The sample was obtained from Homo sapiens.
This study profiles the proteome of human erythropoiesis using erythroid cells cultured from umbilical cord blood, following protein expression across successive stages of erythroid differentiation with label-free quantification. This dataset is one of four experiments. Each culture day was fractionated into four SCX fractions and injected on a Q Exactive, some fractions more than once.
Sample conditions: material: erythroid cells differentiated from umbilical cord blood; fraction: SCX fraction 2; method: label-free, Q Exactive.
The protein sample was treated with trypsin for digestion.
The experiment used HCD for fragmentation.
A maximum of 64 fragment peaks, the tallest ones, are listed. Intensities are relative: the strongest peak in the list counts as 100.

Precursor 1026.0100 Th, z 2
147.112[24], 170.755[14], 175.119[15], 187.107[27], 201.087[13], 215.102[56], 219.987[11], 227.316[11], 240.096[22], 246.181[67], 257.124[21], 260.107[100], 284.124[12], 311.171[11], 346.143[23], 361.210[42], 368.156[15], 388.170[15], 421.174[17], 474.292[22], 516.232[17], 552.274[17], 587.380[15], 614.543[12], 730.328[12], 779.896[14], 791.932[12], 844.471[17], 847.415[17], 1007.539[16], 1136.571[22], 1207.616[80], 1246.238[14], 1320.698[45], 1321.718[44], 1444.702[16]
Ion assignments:
147.112 → y1 +K
246.181 → y2 +V
361.210 → y3 +D
474.292 → y4 +L
587.380 → y5 +L
844.471 → y7 +QE
1007.539 → y8 +Y
1136.571 → y9 +E
1207.616 → y10 +A
1320.698 → y11 +L
215.102 → b2 +DV
346.143 → b3 +M
730.328 → b6 +QQQ
779.896 → y13-H2O 2+
187.107 → a2
201.087 → int(AE)
257.124 → int(QQ)
260.107 → int(MQ)
421.174 → int(EYQ)
Sequence: DVMQQQLAEYQELLDVK picked at isotope +1, probable
Modified residues: none | Chemical formula: C89H144N22O31S | Monoisotopic mass: 2049.0089 Da | Intensity explained: 70% | Order taken from the database: D1-V2, Q11-E12